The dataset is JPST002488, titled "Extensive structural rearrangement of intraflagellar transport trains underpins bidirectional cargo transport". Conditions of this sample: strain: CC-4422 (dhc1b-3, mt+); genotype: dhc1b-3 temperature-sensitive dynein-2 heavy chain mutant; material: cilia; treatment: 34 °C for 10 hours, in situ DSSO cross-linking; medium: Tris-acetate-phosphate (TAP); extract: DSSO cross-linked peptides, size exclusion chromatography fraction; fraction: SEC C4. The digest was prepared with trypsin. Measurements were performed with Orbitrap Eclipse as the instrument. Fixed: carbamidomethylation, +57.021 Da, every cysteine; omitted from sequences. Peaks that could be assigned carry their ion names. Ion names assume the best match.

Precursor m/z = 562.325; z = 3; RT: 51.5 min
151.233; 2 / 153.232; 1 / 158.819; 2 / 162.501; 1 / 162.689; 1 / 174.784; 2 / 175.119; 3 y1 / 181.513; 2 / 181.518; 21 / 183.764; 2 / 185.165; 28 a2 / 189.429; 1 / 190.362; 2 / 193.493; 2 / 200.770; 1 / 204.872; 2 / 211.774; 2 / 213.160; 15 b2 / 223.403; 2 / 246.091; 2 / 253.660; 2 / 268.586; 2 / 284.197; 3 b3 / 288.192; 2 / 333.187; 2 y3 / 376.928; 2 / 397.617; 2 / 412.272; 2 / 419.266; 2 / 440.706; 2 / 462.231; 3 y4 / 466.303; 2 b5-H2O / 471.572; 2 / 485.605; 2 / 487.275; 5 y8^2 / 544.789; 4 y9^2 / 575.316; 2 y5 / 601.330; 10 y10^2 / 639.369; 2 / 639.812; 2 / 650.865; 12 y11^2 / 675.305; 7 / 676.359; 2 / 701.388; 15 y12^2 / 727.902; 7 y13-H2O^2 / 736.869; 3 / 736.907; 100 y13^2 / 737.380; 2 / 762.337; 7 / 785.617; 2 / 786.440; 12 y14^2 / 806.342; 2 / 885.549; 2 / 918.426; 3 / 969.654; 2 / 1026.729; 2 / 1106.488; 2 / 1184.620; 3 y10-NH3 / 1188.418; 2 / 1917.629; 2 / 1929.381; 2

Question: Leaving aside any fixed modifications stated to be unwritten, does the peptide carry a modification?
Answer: Negative.

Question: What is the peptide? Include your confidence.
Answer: LVATVLDRELLEASR
Conf.: almost certain

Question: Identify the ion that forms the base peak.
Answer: The ion at m/z 736.907 is y13^2, corresponding to the last 13 residues (ATVLDRELLEASR), charge 2+.

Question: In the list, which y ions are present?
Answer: y1, y3, y4, y5, y8, y9, y10, y11, y12, y13 and y14.